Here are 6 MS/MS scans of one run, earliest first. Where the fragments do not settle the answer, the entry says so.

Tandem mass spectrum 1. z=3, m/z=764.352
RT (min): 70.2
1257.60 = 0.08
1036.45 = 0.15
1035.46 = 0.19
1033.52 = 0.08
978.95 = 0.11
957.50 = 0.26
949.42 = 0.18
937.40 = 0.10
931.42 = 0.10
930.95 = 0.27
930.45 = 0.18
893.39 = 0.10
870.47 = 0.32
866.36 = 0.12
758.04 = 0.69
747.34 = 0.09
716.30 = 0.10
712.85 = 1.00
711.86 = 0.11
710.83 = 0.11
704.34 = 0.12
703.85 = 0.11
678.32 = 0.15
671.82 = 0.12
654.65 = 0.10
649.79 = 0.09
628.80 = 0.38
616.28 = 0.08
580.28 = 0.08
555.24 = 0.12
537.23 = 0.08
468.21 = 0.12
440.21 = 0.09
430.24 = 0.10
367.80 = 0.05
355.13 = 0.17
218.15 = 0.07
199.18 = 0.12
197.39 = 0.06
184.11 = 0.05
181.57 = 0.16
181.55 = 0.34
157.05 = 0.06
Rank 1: (+57.02)-SPWSNKYDPPLEDGAM(+15.99)PSAR
Estimated probability: 0.15
Lower-ranked matches: SPWSNK(+57.02)YDPPLEDGAM(+15.99)PSAR, 0.15; SPWSNKYD(+57.02)PPLEDGAM(+15.99)PSAR, 0.05; something else, 0.65
Fragment matches (best match): 430.24 y4 | 949.42 y9 | 580.28 y11++ | 628.80 y12++ | 1035.46 b8 | 671.82 b11++ | 931.42 b16++

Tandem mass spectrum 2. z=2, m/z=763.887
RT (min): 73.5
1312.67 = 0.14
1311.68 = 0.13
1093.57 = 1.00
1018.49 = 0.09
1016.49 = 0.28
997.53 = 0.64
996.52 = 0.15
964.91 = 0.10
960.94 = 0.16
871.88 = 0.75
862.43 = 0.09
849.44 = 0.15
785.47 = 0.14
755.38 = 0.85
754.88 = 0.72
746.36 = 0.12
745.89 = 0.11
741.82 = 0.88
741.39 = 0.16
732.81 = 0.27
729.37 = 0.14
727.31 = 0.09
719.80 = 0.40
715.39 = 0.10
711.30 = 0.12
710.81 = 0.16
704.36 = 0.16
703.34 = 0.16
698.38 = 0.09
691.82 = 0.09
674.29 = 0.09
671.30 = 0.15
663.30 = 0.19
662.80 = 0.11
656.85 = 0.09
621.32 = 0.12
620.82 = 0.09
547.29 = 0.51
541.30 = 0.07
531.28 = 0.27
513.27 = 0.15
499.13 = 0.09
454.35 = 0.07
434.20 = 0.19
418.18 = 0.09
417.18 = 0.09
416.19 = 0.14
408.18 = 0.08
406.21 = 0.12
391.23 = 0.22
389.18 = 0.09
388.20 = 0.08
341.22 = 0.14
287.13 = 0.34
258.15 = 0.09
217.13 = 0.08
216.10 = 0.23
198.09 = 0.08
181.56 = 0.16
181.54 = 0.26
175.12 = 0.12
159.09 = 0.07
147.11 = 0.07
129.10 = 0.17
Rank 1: QSAFPFESGK(+57.02)PFK
Estimated probability: 0.50
Lower-ranked matches: QSAFPFE(+57.02)SGKPFK, 0.25; something else, 0.25
Fragment matches (best match): 147.11 y1 | 391.23 y3 | 849.44 y7 | 996.52 y8 | 1093.57 y9 | 547.29 y9++ | 620.82 y10++ | 1311.68 y11 | 216.10 b2 | 287.13 b3 | 434.20 b4 | 129.10 y1-H2O | 198.09 b2-H2O | 416.19 b4-H2O | 417.18 b4-NH3 | 406.21 a4 | 754.88 precursor-H2O++ | 755.38 precursor-NH3++ | 703.34 internal PFESGK(+57.02) | 1312.67 y11 isotope

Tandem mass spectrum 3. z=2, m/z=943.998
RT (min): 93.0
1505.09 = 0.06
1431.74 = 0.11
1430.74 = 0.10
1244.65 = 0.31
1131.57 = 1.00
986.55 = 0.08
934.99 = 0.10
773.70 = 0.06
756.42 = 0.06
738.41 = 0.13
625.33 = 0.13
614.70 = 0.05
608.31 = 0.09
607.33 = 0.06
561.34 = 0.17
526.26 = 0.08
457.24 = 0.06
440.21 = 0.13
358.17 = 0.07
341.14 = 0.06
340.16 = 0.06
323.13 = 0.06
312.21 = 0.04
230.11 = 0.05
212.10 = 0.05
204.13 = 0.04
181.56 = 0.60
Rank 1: none found

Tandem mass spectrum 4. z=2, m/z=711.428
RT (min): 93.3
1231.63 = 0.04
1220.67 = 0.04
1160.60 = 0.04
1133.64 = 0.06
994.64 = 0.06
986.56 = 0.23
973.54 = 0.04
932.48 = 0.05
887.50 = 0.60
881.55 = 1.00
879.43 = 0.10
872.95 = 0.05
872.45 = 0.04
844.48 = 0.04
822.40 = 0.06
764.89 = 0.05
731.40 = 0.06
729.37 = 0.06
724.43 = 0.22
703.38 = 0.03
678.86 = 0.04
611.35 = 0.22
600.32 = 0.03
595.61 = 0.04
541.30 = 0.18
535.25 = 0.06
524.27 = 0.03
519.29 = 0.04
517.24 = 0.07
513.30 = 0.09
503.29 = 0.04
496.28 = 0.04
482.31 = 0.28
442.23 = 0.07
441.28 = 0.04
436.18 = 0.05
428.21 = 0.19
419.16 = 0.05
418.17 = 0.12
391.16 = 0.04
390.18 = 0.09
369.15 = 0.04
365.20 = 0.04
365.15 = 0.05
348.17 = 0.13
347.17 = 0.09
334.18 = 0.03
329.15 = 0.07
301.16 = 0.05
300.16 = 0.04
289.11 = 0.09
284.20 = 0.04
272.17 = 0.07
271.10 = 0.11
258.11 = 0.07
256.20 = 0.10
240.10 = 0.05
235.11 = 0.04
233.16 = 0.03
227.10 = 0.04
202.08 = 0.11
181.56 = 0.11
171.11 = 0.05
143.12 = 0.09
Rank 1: VAEQIPLLVQGVR
Estimated probability: 0.45
Lower-ranked matches: something else, 0.55
Fragment matches: 881.55 y8 | 441.28 y8++ | 994.64 y9 | 171.11 b2 | 300.16 b3 | 428.21 b4 | 541.30 b5 | 524.27 b5-NH3 | 143.12 a2 | 513.30 a5 | 329.15 internal AEQ | 442.23 internal AEQI

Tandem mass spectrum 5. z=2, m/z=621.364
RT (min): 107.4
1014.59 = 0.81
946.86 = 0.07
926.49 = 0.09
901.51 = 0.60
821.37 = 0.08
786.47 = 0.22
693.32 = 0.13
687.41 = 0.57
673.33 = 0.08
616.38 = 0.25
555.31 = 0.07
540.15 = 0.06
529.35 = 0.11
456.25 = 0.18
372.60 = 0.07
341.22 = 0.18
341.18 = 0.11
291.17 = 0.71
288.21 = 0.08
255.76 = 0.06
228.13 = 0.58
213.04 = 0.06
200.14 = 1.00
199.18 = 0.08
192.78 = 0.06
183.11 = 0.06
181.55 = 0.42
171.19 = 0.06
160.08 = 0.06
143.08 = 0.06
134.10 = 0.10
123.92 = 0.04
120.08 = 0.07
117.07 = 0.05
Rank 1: NILDVASGALLR
Estimated probability: 0.99
Fragment matches: 288.21 y2 | 529.35 y5 | 616.38 y6 | 687.41 y7 | 901.51 y9 | 1014.59 y10 | 228.13 b2 | 341.22 b3 | 456.25 b4 | 555.31 b5 | 200.14 a2

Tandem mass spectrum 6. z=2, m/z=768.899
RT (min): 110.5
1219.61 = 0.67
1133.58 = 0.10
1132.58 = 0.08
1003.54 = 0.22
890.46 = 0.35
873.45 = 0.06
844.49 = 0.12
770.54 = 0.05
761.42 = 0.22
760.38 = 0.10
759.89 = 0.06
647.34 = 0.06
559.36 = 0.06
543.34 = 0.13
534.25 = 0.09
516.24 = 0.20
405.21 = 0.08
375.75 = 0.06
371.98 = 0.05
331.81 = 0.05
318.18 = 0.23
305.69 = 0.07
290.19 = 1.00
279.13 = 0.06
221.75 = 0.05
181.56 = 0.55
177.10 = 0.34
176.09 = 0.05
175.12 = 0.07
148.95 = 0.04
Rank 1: (+57.02)-FLSEIESDSLALR
Estimated probability: 0.70
Lower-ranked matches: something else, 0.30
Fragment matches: 175.12 y1 | 559.36 y5 | 761.42 y7 | 890.46 y8 | 1003.54 y9 | 1132.58 y10 | 1219.61 y11 | 318.18 b2 | 405.21 b3 | 534.25 b4 | 647.34 b5 | 516.24 b4-H2O | 177.10 a1 | 290.19 a2 | 759.89 precursor-H2O++ | 760.38 precursor-NH3++ | 1133.58 y10 isotope

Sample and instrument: The sample comes from Mus musculus. Immortalized mouse bone-marrow-derived macrophages were stimulated with hexa-acylated Kdo2-lipid A or tetra-acylated lipid IVa extracellularly, by transfection, or by Pam3CSK4 priming followed by transfection (non-canonical inflammasome stimulation), and profiled by label-free proteomics. These runs are a pilot comparing acyloxyacyl hydrolase (AOAH) knockout and wild-type macrophages under double stimulation with Kdo2-lipid A. Protein digestion was performed with trypsin. Mass spectrometer LTQ Orbitrap Elite, fragmentation HCD.